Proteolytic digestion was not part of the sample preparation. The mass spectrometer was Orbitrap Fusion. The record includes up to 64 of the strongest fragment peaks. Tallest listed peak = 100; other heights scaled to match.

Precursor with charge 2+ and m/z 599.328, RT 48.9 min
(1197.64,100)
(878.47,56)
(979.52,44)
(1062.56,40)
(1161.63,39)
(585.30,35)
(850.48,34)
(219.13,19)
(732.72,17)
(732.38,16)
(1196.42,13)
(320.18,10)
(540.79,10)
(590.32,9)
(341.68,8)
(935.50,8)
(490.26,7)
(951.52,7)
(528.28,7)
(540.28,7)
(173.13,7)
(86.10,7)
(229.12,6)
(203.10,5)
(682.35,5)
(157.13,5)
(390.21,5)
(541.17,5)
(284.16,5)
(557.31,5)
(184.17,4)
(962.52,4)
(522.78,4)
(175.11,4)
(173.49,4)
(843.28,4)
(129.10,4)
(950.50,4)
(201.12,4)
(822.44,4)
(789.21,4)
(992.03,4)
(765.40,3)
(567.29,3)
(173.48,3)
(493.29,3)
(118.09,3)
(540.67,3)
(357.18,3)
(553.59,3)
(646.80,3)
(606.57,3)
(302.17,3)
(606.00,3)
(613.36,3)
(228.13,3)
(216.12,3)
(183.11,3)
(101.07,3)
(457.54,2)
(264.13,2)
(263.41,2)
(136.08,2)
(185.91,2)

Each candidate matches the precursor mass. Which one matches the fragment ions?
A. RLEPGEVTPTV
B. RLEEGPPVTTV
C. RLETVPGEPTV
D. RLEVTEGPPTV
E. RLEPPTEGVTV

Answer: B

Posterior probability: 99%
Assigned peaks:
m/z 86.10: imm(L/I)
m/z 118.09: y1
m/z 175.11: TT-CO internal
m/z 201.12: y2-H2O
m/z 203.10: TT internal
m/z 219.13: y2
m/z 302.17: y3-H2O
m/z 320.18: y3
m/z 341.68: b6++
m/z 390.21: b7++
m/z 490.26: b9++
m/z 528.28: b4
m/z 540.79: b10++
m/z 557.31: a5
m/z 567.29: b5-H2O
m/z 585.30: b5
m/z 590.32: precursor-H2O++
m/z 613.36: y6
m/z 682.35: b6
m/z 850.48: a8
m/z 878.47: b8
m/z 951.52: a9
m/z 979.52: b9
m/z 1062.56: b10-H2O
m/z 1197.64: precursor